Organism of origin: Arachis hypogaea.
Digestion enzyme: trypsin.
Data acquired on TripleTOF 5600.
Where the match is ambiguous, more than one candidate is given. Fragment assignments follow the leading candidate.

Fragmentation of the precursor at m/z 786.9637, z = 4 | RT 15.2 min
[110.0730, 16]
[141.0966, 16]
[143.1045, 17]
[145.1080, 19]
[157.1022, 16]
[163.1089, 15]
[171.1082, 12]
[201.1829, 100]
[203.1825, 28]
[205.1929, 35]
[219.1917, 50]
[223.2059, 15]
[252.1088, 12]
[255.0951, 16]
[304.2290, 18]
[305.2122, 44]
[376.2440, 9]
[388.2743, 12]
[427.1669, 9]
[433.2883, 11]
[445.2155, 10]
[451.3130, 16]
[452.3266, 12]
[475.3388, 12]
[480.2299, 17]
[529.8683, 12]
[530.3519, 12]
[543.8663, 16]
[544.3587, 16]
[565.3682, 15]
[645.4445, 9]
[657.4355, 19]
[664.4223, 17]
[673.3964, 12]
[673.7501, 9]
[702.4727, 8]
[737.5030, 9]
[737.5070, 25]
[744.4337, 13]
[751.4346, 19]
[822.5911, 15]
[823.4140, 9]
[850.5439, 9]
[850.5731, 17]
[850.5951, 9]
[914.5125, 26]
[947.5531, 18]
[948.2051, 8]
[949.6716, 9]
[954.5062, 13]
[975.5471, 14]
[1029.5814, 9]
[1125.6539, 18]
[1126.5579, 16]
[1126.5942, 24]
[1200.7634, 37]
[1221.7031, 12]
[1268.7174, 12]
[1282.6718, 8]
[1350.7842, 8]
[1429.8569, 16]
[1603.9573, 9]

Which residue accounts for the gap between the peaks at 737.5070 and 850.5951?
Between the peaks lies a gap of 113.0881, matching leucine or isoleucine (L/I), for which the residue mass is 113.0841.

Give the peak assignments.
451.3130 y1, 565.3682 y2, 664.4223 y3, 914.5125 y5, 1126.5942 y7, 737.5070 b1, 850.5951 b2, 949.6716 b3, 475.3388 b3²⁺, 543.8663 b4²⁺, 1200.7634 b5, 657.4355 b6²⁺, 673.7501 b10³⁺, 744.4337 b12³⁺, 822.5911 a2, 110.0730 imm H, 305.2122 tag ion

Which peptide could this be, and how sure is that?
(itraq8)-K(itraq8)LVHNIDASK(itraq8)PDYSVNK(itraq8) (99%)

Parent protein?
Cupin type-1 domain-containing protein (Ahy_A03g010686, A0A445DN63), residues 247 to 263.